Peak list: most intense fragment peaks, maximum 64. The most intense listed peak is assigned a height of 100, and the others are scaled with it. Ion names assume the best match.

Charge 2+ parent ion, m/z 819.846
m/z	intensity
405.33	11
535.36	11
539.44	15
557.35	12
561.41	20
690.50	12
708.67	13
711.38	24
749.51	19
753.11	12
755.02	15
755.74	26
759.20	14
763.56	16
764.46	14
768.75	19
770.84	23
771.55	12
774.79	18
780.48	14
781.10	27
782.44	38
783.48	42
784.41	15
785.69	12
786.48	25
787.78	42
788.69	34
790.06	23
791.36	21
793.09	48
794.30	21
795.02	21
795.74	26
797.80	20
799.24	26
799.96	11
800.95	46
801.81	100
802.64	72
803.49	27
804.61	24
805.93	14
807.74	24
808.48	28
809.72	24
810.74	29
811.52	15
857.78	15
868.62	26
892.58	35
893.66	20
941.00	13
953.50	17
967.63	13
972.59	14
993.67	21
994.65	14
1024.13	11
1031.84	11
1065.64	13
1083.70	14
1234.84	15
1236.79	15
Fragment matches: y3 +EEK at 405.33; y5 +GV at 561.41; y6 +E at 690.50; y8 +AM at 892.58; p-H2O++ at 810.74; y8 M+1 at 893.66
Peptide: EGESGDATAMEGVEEK - high
Modifications: none; Measured neutral mass: 1637.677 Da; Order taken from the database: E1-T8, A9-M10, G12-V13, E14-K16

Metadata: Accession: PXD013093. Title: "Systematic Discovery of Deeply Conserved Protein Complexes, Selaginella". Source organism: Selaginella moellendorffii. The proteins were cleaved with trypsin. The instrument used was Orbitrap Fusion Lumos. Expect fragment mass errors of up to 0.5 m/z.